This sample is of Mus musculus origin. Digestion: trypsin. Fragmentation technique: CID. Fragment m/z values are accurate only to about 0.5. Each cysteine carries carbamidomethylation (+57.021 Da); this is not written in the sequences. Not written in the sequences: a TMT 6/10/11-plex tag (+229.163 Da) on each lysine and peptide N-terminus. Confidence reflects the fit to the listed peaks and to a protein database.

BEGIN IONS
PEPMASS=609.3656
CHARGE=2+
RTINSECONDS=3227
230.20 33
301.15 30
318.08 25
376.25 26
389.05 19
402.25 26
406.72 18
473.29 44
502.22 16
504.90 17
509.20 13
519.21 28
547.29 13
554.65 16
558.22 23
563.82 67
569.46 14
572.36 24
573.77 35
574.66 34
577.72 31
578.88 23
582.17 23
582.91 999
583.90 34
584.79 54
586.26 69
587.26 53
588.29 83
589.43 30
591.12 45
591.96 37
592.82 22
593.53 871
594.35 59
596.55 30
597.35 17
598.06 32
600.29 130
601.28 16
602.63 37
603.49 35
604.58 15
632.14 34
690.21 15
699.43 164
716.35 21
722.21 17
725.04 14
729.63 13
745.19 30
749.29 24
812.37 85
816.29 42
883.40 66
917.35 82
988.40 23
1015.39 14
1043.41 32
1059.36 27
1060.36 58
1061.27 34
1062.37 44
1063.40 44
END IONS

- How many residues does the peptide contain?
  Length: 9 residues.

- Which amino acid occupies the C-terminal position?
  Arginine (R).

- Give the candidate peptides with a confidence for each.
  ATAILLACR (0.99)

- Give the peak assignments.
  699.43 (b5); 600.29 (prec-H2O^2); 812.37 (b6); 917.35 (y8); 586.26 (b4); 883.40 (b7); 816.29 (y7); 632.14 (y5); 1043.41 (b8); 301.15 (b1); 745.19 (y6); 519.21 (y4); 558.22 (a4)

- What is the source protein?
  Sterol regulatory element-binding protein 2 (Srebf2, Q3U1N2), residues 1070 to 1078.